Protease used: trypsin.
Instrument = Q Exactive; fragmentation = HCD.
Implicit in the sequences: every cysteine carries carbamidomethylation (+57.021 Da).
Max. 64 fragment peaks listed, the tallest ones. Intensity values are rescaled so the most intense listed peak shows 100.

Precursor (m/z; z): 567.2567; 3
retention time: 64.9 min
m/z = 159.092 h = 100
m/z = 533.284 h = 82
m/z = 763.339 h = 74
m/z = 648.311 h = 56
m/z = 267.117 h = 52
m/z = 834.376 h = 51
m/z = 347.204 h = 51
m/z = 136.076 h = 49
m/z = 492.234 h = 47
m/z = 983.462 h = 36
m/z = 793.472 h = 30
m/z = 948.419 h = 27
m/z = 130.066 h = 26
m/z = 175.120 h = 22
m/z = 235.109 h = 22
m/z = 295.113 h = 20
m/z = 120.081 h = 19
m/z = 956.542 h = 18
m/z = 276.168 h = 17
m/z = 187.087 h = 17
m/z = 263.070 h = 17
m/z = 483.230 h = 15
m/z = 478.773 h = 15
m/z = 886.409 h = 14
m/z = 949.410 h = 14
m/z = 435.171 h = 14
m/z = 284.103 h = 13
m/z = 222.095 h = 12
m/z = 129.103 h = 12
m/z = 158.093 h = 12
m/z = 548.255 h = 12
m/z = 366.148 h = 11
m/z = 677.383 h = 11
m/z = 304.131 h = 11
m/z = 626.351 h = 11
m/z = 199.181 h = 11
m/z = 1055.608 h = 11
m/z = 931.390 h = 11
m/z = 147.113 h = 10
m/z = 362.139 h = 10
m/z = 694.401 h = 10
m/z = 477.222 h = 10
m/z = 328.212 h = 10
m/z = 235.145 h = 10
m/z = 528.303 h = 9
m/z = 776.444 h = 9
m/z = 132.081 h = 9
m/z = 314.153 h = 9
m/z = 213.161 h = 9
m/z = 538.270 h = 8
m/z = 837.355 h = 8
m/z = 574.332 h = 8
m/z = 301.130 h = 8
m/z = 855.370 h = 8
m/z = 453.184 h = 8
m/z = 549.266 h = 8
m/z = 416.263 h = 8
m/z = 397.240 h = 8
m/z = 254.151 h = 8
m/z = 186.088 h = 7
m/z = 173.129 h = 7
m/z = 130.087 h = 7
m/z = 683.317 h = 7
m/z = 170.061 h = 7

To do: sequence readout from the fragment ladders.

The precursor is at m/z 567.2567, its charge is 3+, and its neutral mass is 1698.748 Da.

Series: y; read from: C-terminus; start: water plus a proton (19.018):
y1 175.120: +156.102 = R
y2 276.168: +101.048 = T
y3 347.204: +71.036 = A
y4 533.284: +186.080 = W
y5 648.311: +115.027 = D
y6 763.339: +115.028 = D
y7 834.376: +71.037 = A
y8 948.419: +114.043 = N
MH+ - last y ion: 751.34 = an unassigned stretch

For the b series, read from the N-terminus and start from a proton (1.007):
b2 295.113: +294.106 = maybe F + M(+15.99), or M + Y; order not shown
b3 366.148: +71.035 = A
b4 453.184: +87.036 = S

Between the cleavages of b 453.184 and y 948.419, by the precursor mass: 299.16 = maybe L/I + W; order not shown

Result: {294.106}AS{299.16}NADDWATR, incomplete where a mass is shown.

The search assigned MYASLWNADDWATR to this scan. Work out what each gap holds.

Gap 294.106 -> MY (294.104)
Gap 299.16 -> LW (299.163)
The whole peptide comes to 1698.746 Da, against 1698.748 measured.

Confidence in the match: 99%
Annotation: 159.092 = imm(W); 533.284 = y4; 763.339 = y6; 648.311 = y5; 267.117 = a2; 834.376 = y7; 347.204 = y3; 136.076 = imm(Y); 948.419 = y8; 175.120 = y1; 235.109 = internal-YA; 295.113 = b2; 276.168 = y2; 435.171 = b4-H2O; 158.093 = y1-NH3; 548.255 = b5-H2O; 366.148 = b3; 931.390 = y8-NH3; 301.130 = internal-WN; 453.184 = b4; 186.088 = internal-NA